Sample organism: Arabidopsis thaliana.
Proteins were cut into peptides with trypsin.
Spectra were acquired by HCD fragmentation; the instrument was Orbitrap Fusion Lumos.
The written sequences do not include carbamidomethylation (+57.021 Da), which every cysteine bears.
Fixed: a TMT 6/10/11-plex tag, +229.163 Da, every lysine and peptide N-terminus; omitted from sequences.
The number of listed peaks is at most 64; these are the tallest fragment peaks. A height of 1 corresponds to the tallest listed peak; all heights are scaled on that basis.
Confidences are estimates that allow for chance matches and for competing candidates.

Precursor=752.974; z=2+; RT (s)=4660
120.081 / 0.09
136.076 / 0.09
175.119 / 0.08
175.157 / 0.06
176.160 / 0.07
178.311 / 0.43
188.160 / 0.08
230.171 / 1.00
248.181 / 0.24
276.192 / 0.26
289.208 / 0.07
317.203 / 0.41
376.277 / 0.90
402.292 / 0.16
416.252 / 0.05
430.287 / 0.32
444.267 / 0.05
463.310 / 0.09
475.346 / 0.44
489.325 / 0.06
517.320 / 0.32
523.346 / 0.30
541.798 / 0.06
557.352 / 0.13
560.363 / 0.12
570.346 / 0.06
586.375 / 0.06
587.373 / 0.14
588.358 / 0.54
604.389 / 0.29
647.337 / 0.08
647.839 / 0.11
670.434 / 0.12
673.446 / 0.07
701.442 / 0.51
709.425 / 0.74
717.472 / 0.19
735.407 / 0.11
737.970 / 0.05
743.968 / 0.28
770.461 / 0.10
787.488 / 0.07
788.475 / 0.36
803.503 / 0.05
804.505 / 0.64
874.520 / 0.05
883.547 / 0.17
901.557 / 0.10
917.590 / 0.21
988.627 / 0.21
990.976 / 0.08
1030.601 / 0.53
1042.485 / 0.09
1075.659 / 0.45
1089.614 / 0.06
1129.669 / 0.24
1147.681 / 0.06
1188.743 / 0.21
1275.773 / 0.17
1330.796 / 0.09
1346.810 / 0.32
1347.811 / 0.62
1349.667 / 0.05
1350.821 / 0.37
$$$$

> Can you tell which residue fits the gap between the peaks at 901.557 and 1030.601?
Delta = 129.044; match: glutamate (E) (residue mass 129.043).

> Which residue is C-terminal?
K = lysine.

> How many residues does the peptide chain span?
It has 10 residues.

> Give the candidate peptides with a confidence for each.
SISAISLEVK
Probability correct: 99%
Alternative assignments: none

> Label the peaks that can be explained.
intact tag (230.171); y1 (376.277); y5 (804.505); b4 (588.358); b8 (1030.601); b5 (701.442); y8 (1075.659); y2 (475.346); b1 (317.203); b6 (788.475); b3 (517.320); b2 (430.287); y3 (604.389); precursor-H2O 2+ (743.968); b9 (1129.669); y7 (988.627); y6 (917.590); y9 (1188.743); y4 (717.472); b7-H2O (883.547); a2 (402.292); a4 (560.363); b6-H2O (770.461); b7 (901.557); a1 (289.208); a5 (673.446); b4-H2O (570.346); a3 (489.325); y3-H2O (586.375)

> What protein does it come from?
Dihydrolipoyllysine-residue acetyltransferase component 1 of pyruvate dehydrogenase complex, mitochondrial (LTA3, Q0WQF7), residues 520 to 529 (shared; other genes: 3).

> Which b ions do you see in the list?
b1, b2, b3, b4, b5, b6, b7, b8 and b9.